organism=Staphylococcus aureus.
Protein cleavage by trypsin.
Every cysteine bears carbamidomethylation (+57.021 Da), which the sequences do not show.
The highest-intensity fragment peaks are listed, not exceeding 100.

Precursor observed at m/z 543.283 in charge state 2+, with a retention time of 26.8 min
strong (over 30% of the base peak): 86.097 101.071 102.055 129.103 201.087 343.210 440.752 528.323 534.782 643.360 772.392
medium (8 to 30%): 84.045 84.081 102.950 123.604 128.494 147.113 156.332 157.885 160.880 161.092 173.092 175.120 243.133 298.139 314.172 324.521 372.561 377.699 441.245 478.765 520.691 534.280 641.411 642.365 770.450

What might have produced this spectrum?
EALEN(deam)GKPAR (prob. 99%)

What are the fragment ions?
175.120 (y1); 343.210 (y3); 528.323 (y5); 643.360 (y6); 772.392 (y7); 478.765 (y9(2+)); 201.087 (b2); 314.172 (b3); 377.699 (y7-H2O(2+)); 102.055 (a1); 173.092 (a2); 534.280 (p-H2O(2+)); 243.133 (int. LE); 84.045 (imm E-H2O); 84.081 (imm K-NH3); 86.097 (imm L/I)